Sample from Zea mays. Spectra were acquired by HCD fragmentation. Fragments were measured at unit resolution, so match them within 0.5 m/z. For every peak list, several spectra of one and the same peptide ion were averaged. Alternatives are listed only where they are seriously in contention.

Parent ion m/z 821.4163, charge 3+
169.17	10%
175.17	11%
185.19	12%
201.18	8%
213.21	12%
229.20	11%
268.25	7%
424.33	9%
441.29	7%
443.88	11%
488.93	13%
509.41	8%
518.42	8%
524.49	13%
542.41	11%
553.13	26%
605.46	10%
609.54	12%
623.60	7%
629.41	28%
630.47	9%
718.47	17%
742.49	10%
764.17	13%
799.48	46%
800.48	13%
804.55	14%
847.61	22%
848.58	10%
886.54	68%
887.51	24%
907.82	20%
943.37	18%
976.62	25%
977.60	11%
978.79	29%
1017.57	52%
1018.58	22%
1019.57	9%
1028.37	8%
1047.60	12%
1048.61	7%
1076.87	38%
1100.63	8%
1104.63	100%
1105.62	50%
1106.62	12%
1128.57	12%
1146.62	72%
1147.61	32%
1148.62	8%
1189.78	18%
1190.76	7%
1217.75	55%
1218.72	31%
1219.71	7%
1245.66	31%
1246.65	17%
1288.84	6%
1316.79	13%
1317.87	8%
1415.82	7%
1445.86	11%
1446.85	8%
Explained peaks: 175.17 (y1) | 424.33 (b7^2 or y3-NH3) | 441.29 (y3) | 443.88 (y8^2) | 488.93 (b8^2) | 509.41 (y9^2) | 518.42 (b4) | 524.49 (b9^2) | 542.41 (y4) | 553.13 (b10^2) | 605.46 (b5) | 609.54 (b11^2) | 623.60 (y11^2) | 629.41 (y5) | 630.47 (y5 isotope) | 718.47 (b6) | 742.49 (y6) | 799.48 (y7) | 800.48 (y7 isotope) | 847.61 (b7) | 848.58 (b7 isotope) | 886.54 (y8) | 887.51 (y8 isotope) | 976.62 (b8) | 977.60 (b8 isotope) | 1017.57 (y9) | 1018.58 (y9 isotope) | 1047.60 (b9) | 1048.61 (b9 isotope) | 1104.63 (b10) | 1105.62 (b10 isotope) | 1128.57 (y10-H2O) | 1146.62 (y10) | 1147.61 (y10 isotope) | 1217.75 (b11) | 1218.72 (b11 isotope) | 1245.66 (y11) | 1246.65 (y11 isotope) | 1288.84 (a12) | 1316.79 (b12) | 1317.87 (b12 isotope) | 1415.82 (y13) | 1445.86 (b13) | 1446.85 (b13 isotope)
Possible peptides:
- RTFLSLEEAGLVEMSGLSTHER - 0.99
Modified residues: none; Calculated monoisotopic mass: 2461.2271 Da; Intensity explained: 78%; Bonds covered: 17 of 21